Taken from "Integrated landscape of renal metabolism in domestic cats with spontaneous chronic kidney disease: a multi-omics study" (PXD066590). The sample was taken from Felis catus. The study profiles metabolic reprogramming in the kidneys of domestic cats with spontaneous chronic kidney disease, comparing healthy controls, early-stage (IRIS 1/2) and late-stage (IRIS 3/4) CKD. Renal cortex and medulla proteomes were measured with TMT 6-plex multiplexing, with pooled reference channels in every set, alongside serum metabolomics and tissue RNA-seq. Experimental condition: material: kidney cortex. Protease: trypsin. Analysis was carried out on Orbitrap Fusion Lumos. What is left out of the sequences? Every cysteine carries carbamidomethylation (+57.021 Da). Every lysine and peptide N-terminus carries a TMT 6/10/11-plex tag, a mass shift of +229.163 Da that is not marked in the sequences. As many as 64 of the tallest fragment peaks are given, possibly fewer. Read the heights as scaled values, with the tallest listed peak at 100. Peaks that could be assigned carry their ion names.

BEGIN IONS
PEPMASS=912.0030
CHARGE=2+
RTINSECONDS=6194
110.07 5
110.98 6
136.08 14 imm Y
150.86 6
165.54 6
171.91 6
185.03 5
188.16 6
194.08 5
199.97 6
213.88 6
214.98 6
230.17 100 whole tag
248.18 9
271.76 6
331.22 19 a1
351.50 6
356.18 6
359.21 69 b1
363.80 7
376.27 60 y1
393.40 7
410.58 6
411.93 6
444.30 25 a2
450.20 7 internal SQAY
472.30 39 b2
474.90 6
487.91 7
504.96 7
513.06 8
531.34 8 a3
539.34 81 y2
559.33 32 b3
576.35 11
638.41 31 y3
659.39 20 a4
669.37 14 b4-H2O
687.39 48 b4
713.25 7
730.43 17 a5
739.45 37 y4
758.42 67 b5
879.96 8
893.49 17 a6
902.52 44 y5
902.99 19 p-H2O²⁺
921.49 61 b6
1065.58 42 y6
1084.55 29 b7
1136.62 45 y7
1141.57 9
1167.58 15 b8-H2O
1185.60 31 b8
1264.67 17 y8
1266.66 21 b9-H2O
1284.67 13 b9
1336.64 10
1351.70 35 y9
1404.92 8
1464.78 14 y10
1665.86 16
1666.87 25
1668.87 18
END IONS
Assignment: EISQAYYTVYK [very strong]
Modifications: only the fixed ones
Formula: C80[13C]8H133N15[15N]2O24
Precursor mass error: -0.2 ppm
Protein: Annexin (ANXA3, A0ABI7Z9A7)
Protein positions: 273-283
Order not shown by the fragments: none